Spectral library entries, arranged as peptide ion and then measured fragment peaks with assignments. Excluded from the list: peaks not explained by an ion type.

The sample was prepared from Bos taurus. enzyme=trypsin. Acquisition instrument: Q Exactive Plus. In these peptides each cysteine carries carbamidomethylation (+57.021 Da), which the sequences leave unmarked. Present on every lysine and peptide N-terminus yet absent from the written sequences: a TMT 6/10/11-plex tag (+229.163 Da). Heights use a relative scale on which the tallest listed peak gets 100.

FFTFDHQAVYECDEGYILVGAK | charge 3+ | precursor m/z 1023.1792
(101.071) 25 <Q immonium>
(110.072) 76 <H immonium>
(120.081) 27 <F immonium>
(133.043) 12 <C(cam) immonium>
(136.076) 35 <Y immonium>
(230.170) 90 <tag ion>
(263.103) 8 <internal FD>
(266.123) 12 <internal HQ>
(299.170) 11 <internal QAV>
(376.275) 57 <y1>
(377.234) 10 <b1>
(447.311) 23 <y2>
(504.333) 94 <y3>
(512.761) 42 <b6^2>
(576.787) 91 <b7^2>
(603.303) 10 <b8-H2O^2>
(603.397) 63 <y4>
(612.306) 100 <b8^2>
(625.354) 14 <b3>
(661.840) 38 <b9^2>
(716.484) 64 <y5>
(772.426) 10 <b4>
(807.887) 13 <b11^2>
(829.566) 20 <y6>
(887.448) 91 <b5>
(1038.445) 18 <b15^2>
(1049.659) 11 <y8>
(1152.574) 16 <b7>
(1223.593) 15 <b8>
(1322.654) 16 <b9>
How sure: very strong

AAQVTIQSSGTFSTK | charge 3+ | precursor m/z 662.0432
(101.071) 21 <Q immonium>
(120.081) 46 <F immonium>
(159.076) 6 <internal GT>
(187.144) 15 <internal TI-CO>
(198.087) 11 <internal QS-H2O>
(215.139) 8 <internal TI>
(216.097) 10 <internal QS>
(230.170) 82 <tag ion>
(242.149) 12 <internal IQ>
(273.213) 7 <a1>
(301.208) 16 <b1>
(344.252) 5 <a2>
(372.243) 28 <b2>
(376.275) 59 <y1>
(472.307) 10 <a3>
(477.323) 48 <y2>
(500.302) 88 <b3>
(564.354) 85 <y3>
(571.375) 11 <a4>
(599.370) 66 <b4>
(672.423) 5 <a5>
(682.407) 56 <b5-H2O>
(700.418) 100 <b5>
(711.421) 37 <y4>
(785.504) 7 <a6>
(795.492) 18 <b6-H2O>
(812.471) 14 <y5>
(813.498) 36 <b6>
(851.474) 7 <y6-H2O>
(869.490) 21 <y6>
(938.514) 5 <y7-H2O>
(941.561) 17 <b7>
(956.525) 12 <y7>
(1025.546) 9 <y8-H2O>
(1043.555) 17 <y8>
(1154.593) 6 <y9-NH3>
(1171.612) 5 <y9>
How sure: very strong

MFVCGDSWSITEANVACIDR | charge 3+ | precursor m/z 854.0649
(120.081) 25 <F immonium>
(133.043) 15 <C(cam) immonium>
(158.092) 6 <y1-NH3>
(159.091) 100 <W immonium>
(173.128) 18 <internal SI-CO>
(175.119) 57 <y1>
(186.087) 5 <internal AN>
(197.128) 5 <internal IT-H2O>
(201.122) 7 <internal SI>
(203.102) 8 <internal TE-CO>
(215.139) 5 <internal IT>
(230.170) 51 <tag ion>
(231.097) 14 <internal TE>
(232.074) 7 <internal AC>
(246.125) 13 <internal SW-CO>
(273.117) 7 <y2-NH3>
(274.120) 8 <internal SW>
(290.145) 9 <y2>
(302.135) 5 <internal TEA>
(333.085) 10 <internal CGD>
(361.211) 16 <b1>
(403.228) 5 <y3>
(508.279) 32 <b2>
(563.259) 16 <y4>
(579.352) 5 <a3>
(607.346) 40 <b3>
(634.295) 34 <y5>
(733.360) 11 <y6>
(767.376) 17 <b4>
(824.399) 8 <b5>
(847.405) 21 <y7>
(918.445) 36 <y8>
(939.423) 49 <b6>
(1008.440) 14 <b7-H2O>
(1026.455) 36 <b7>
(1047.488) 19 <y9>
(1148.535) 37 <y10>
(1184.533) 6 <a8>
(1212.527) 10 <b8>
(1261.618) 9 <y11>
(1281.558) 19 <b9-H2O>
(1299.562) 10 <b9>
(1348.656) 10 <y12>
How sure: very strong

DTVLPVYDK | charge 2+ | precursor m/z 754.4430
(136.076) 42 <Y immonium>
(230.170) 100 <tag ion>
(317.204) 6 <a1>
(345.195) 18 <b1>
(376.275) 56 <y1>
(418.250) 6 <a2>
(446.244) 18 <b2>
(491.303) 6 <y2>
(517.318) 13 <a3>
(545.311) 25 <b3>
(630.406) 5 <a4>
(654.366) 7 <y3>
(658.398) 21 <b4>
(745.430) 5 <precursor-H2O^2>
(850.486) 22 <y5>
(963.569) 7 <y6>
How sure: very strong